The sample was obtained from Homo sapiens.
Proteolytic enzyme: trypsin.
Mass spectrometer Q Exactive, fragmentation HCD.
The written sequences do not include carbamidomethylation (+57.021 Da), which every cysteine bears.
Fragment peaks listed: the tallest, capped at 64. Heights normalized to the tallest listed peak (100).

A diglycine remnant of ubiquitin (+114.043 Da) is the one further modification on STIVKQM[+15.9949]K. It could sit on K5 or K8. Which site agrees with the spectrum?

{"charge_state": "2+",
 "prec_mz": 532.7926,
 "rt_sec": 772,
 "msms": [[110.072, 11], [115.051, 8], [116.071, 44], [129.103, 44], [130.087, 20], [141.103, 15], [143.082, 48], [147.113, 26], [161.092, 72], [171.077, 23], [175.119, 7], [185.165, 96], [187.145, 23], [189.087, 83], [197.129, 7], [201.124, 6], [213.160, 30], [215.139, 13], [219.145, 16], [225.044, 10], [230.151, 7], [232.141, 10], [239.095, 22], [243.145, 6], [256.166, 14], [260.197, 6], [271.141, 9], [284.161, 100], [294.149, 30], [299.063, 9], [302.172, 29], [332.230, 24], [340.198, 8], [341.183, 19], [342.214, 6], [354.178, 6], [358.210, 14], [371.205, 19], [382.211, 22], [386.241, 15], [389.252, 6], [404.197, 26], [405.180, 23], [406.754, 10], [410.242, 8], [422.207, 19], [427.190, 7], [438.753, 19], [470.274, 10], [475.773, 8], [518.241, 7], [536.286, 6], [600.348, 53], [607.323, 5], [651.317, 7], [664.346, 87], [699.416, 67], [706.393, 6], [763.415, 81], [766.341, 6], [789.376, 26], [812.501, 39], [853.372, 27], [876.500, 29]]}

The peptide is STIVK[+114.0429]QM[+15.9949]K; the site is K5. A fit to y1+ at 147.113, y2+ at 294.149 and y3+ at 422.207 is obtained with K5 and not with K8.

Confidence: confident, 99%
Annotated peaks: {"147.113": "y1+", "294.149": "y2+", "422.207": "y3+", "664.346": "y4+", "763.415": "y5+", "382.211": "y5++", "876.500": "y6+", "438.753": "y6++", "189.087": "b2+", "302.172": "b3+", "129.103": "y1-H2O+", "130.087": "y1-NH3+", "230.151": "y2-CH4SO+", "358.210": "y3-CH4SO+", "404.197": "y3-H2O+", "405.180": "y3-NH3+", "600.348": "y4-CH4SO+", "699.416": "y5-CH4SO+", "812.501": "y6-CH4SO+", "406.754": "y6-CH4SO++", "171.077": "b2-H2O+", "284.161": "b3-H2O+", "161.092": "a2+", "185.165": "int IV-CO", "187.145": "int TI-CO", "197.129": "int TI-H2O", "213.160": "int IV", "215.139": "int TI", "342.214": "int VK[+114.0429]", "371.205": "int K[+114.0429]Q", "470.274": "int VK[+114.0429]Q", "518.241": "int K[+114.0429]QM[+15.9949]"}